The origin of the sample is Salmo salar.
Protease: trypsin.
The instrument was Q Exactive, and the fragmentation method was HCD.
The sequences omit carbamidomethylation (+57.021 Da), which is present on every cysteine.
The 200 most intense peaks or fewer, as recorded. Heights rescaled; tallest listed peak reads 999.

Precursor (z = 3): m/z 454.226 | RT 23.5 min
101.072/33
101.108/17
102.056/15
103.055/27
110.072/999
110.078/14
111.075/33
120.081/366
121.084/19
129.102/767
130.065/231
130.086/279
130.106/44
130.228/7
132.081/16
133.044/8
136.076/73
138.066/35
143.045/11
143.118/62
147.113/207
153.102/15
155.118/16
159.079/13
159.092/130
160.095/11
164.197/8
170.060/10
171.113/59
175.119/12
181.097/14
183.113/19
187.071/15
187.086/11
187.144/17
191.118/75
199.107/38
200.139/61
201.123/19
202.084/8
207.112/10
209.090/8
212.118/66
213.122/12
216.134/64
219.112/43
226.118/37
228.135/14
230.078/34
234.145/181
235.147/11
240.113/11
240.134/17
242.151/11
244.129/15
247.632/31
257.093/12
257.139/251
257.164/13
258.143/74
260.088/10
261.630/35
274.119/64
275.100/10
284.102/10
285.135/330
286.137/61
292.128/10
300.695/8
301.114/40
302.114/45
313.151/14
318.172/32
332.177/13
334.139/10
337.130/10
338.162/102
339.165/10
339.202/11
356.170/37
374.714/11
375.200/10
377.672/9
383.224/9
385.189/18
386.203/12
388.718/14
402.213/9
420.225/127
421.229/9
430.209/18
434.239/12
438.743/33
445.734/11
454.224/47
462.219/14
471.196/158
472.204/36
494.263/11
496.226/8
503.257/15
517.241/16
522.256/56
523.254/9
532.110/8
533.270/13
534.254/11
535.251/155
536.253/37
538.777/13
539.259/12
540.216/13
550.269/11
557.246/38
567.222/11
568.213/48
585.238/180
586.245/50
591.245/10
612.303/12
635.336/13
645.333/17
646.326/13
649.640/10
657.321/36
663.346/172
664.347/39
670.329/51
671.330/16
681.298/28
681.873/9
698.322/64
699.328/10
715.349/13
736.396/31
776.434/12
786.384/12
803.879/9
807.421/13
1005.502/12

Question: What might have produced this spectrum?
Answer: HFADNIKDWSK (99%)

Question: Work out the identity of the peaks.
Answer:
| m/z | ion |
|---|---|
| 101.108 | imm. K |
| 110.072 | imm. H |
| 111.075 | imm. H M+1 |
| 120.081 | imm. F |
| 121.084 | imm. F M+1 |
| 129.102 | y1-H2O |
| 130.086 | y1-NH3 |
| 130.106 | y1-H2O M+1 |
| 147.113 | y1 |
| 159.092 | imm. W |
| 160.095 | imm. W M+1 |
| 187.071 | int. AD |
| 191.118 | int. FA-CO |
| 200.139 | int. NI-CO |
| 202.084 | int. DN-CO |
| 216.134 | y2-H2O |
| 219.112 | int. FA |
| 228.135 | int. NI |
| 230.078 | int. DN |
| 234.145 | y2 |
| 235.147 | y2 M+1 |
| 244.129 | int. KD |
| 257.139 | a2 |
| 258.143 | a2 M+1 |
| 274.119 | int. WS |
| 285.135 | b2 |
| 286.137 | b2 M+1 |
| 301.114 | int. ADN |
| 302.114 | int. DW |
| 332.177 | y5^2+ |
| 334.139 | int. FAD |
| 338.162 | b3-H2O |
| 339.165 | b3-H2O M+1 |
| 356.170 | b3 |
| 388.718 | y6^2+ |
| 402.213 | y3-H2O |
| 420.225 | y3 |
| 421.229 | y3 M+1 |
| 430.209 | int. KDW |
| 445.734 | y7^2+ |
| 454.224 | precursor^3+ |
| 462.219 | b8-H2O^2+ |
| 471.196 | b4 |
| 503.257 | y8^2+ |
| 517.241 | y4-H2O |
| 535.251 | y4 |
| 536.253 | y4 M+1 |
| 538.777 | y9^2+ |
| 557.246 | a5 |
| 567.222 | b5-H2O |
| 568.213 | b5-NH3 |
| 585.238 | b5 |
| 586.245 | b5 M+1 |
| 612.303 | y10^2+ |
| 645.333 | y5-H2O |
| 646.326 | y5-NH3 |
| 663.346 | y5 |
| 664.347 | y5 M+1 |
| 670.329 | a6 |
| 671.330 | a6 M+1 |
| 681.298 | b6-NH3 |
| 698.322 | b6 |
| 699.328 | b6 M+1 |
| 776.434 | y6 |
| 1005.502 | y8 |

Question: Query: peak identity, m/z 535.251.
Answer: The ion y4 gives the peak at m/z 535.251; it corresponds to the last 4 residues (DWSK), charge 1+.